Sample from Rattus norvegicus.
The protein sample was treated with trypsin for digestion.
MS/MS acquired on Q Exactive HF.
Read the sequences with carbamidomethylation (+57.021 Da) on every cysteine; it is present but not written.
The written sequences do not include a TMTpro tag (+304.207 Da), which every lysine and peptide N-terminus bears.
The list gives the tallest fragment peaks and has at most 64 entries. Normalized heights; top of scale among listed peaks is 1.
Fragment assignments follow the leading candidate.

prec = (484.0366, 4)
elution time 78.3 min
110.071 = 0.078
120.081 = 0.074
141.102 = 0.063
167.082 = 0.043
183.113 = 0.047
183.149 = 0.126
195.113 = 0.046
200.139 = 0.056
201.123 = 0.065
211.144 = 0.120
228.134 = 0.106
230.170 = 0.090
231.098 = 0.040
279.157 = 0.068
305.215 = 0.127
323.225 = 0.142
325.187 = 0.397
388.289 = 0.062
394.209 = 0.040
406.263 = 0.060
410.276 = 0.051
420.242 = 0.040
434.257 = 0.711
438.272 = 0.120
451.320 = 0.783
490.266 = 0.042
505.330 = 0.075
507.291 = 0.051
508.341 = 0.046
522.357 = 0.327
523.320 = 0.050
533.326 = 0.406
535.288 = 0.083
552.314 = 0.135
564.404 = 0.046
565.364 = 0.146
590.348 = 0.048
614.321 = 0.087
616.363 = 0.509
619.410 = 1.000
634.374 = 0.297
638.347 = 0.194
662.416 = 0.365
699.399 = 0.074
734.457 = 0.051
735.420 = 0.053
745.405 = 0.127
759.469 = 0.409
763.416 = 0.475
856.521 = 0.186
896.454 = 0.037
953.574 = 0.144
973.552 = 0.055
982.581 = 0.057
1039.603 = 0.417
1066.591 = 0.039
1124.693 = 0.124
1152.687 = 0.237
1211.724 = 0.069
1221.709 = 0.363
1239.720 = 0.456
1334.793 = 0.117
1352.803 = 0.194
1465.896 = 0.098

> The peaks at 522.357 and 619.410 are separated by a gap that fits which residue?
With a residue mass of 97.053, proline (P) matches the gap of 97.053.

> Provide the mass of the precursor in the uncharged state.
Neutral mass = 4 × (m/z − 1.00728) = 1932.117 Da.

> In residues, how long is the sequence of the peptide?
Peptide length = 12 residues.

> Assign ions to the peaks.
451.32 (y1), 522.36 (y2), 619.41 (y3), 434.26 (b1), 533.33 (b2), 634.37 (b3), 763.42 (b4), 973.55 (b6), 616.36 (b3-H2O), 745.41 (b4-H2O), 406.26 (a1), 505.33 (a2), 735.42 (a4), 183.11 (internal VT-H2O), 183.15 (internal PL-CO), 200.14 (internal LN-CO), 201.12 (internal VT), 211.14 (internal PL), 228.13 (internal LN), 231.10 (internal TE), 325.19 (internal PLN), 438.27 (internal PLNL), 552.31 (internal PLNLN), 305.22 (cleaved tag)

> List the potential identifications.
1) EVTEPLNLNPAK	almost certain, 99%

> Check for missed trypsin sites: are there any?
None.

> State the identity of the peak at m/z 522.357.
m/z: 522.357 | Ion: y2 | Description: the last 2 residues (AK), charge 1+

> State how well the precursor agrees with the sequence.
We calculate m/z 484.0367, so the error is -0.2 ppm.

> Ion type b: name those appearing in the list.
b1, b2, b3, b4 and b6.